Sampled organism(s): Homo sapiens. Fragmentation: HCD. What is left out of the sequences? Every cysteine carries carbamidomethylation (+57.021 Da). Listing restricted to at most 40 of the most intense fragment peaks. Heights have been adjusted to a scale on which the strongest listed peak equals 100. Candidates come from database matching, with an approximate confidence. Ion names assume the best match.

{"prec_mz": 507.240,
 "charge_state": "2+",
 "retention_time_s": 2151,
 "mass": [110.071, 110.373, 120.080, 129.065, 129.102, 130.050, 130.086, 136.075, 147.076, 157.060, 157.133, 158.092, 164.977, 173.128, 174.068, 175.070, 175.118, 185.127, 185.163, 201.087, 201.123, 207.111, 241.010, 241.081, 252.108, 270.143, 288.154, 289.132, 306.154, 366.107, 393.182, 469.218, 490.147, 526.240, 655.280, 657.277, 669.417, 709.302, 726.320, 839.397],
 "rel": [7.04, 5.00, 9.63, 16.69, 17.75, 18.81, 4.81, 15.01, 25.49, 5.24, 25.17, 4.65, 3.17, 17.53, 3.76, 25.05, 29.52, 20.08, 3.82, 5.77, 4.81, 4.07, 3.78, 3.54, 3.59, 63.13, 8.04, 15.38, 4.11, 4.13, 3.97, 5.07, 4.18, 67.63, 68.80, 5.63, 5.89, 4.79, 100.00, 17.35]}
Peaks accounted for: y1 at 175.118, y2 at 306.154, y3 at 469.218, y4 at 526.240, y5 at 655.280, y6 at 726.320, y7 at 839.397, b2 at 175.070, b3 at 288.154, y1-NH3 at 158.092, y2-NH3 at 289.132, b2-H2O at 157.060, b3-H2O at 270.143, a2 at 147.076, internal LA-CO at 157.133, internal SL-CO at 173.128, internal LA at 185.127, internal AE at 201.087, internal SL at 201.123, imm(Y) at 136.075
Best candidate: SSLAEGYMR - 0.90
Cleavages seen: 7 of 8
Neutral mass: 1012.465 Da